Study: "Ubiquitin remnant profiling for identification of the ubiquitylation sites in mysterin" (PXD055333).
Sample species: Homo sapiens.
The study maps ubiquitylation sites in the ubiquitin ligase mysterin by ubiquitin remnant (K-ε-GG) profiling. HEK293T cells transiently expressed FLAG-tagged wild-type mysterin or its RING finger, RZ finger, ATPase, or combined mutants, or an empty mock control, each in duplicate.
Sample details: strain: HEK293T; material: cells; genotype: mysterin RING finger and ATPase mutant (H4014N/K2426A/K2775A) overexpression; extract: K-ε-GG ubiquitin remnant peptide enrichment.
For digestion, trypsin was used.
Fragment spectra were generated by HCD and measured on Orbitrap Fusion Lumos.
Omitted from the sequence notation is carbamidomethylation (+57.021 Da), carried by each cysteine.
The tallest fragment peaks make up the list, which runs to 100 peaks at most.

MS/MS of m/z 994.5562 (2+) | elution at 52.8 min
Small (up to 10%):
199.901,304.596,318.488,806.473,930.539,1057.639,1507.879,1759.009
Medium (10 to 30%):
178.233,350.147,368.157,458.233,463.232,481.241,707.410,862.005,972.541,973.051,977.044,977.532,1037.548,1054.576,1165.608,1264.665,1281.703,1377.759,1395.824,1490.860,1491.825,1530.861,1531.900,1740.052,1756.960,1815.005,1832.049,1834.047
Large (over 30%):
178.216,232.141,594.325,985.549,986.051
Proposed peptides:
- [Acetyl]-SHTILLVQPTK[GG]RPEGR: confident
Calculated monoisotopic mass: 1987.0963 Da; Error: +0.8 ppm; Matched intensity: 54%; Backbone bonds with an ion: 8 of 15; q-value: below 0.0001; Source protein: Enhancer of rudimentary homolog (ERH, P84090); Location: 2-17; Measured neutral mass: 1987.098 Da; Stretches of unproven order: S1-T3, P9-R12, P13-E14, G15-R16
Identified fragments: 232.141 [y2 +GR]; 458.233 [y4 +PE]; 1054.576 [y8]; 1281.703 [y10 +VQ]; 1507.879 [y12 +LL]; 368.157 [b3 +[Acetyl]-SHT]; 481.241 [b4 +I]; 594.325 [b5 +L]; 707.410 [b6 +L]; 806.473 [b7 +V]; 1756.960 [b14]; 1037.548 [y8-NH3]; 1165.608 [y9-NH3]; 1377.759 [y11-NH3]; 350.147 [b3-H2O]; 463.232 [b4-H2O]; 985.549 [precursor-H2O²⁺]; 986.051 [precursor-NH3²⁺]